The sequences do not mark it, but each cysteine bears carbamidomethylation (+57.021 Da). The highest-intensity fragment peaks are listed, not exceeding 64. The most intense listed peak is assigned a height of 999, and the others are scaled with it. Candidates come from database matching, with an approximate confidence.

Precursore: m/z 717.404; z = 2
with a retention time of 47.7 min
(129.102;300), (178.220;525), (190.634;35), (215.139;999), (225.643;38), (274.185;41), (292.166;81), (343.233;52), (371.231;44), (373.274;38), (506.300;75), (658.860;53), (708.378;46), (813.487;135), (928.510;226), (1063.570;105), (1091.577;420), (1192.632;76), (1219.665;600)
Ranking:
1) KLESK(gg)LDYKPV, 99%
Monoisotopic mass: 1432.7926 Da
Cleavages seen: 7 of 10
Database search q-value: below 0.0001
Species: Homo sapiens
Neutral mass: 1432.793 Da
Order not shown by the fragments: K1-L2, S4-L6
Peaks accounted for: y2 at 215.139; internal YK at 292.166; y3 at 343.233; b3 at 371.231; y4 at 506.300; b10^2 at 658.860; b6 at 813.487; b7 at 928.510; y8 at 1063.570; b8 at 1091.577; y9 at 1192.632; b9 at 1219.665

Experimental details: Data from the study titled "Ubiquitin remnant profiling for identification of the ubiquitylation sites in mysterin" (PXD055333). The sample comes from Homo sapiens. Conditions of this sample: strain: HEK293T; material: cells; genotype: mysterin RING finger mutant (H4014N) overexpression; extract: K-ε-GG ubiquitin remnant peptide enrichment. The proteins were cleaved with trypsin. Recorded with HCD fragmentation (instrument: Orbitrap Fusion Lumos).